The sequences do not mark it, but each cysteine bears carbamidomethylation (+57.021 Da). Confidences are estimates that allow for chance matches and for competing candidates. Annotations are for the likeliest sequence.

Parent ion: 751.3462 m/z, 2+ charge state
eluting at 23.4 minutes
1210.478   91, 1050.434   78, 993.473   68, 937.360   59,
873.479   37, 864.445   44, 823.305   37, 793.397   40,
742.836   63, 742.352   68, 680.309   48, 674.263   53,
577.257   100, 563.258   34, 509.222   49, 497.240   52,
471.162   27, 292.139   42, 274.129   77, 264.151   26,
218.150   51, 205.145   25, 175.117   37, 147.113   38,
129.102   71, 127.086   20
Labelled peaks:
  147.113 y1
  218.150 y2
  509.222 y4
  680.309 b5
  793.397 b6
  864.445 b7
  993.473 b8
  497.240 b8++
  577.257 b9++
  129.102 y1-H2O
  742.352 precursor-H2O++
  742.836 precursor-NH3++
Candidate peptides:
#1 EREQHIAECMAK, secure, 98%
PTMs: only the fixed ones
Source protein: Large ribosomal subunit protein mL64 (GADD45GIP1, Q8TAE8)
Protein positions: 116-127
Species: Homo sapiens
Residues whose order the peaks leave open: E1-H5

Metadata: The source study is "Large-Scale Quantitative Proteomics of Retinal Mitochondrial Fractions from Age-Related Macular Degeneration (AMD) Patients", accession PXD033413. Sampled organism(s): Homo sapiens. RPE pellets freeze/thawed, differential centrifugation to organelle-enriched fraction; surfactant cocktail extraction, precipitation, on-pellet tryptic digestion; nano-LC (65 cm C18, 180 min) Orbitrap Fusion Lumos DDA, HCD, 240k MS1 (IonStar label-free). The digesting enzyme was trypsin. Mass spectrometer: Orbitrap Fusion Lumos.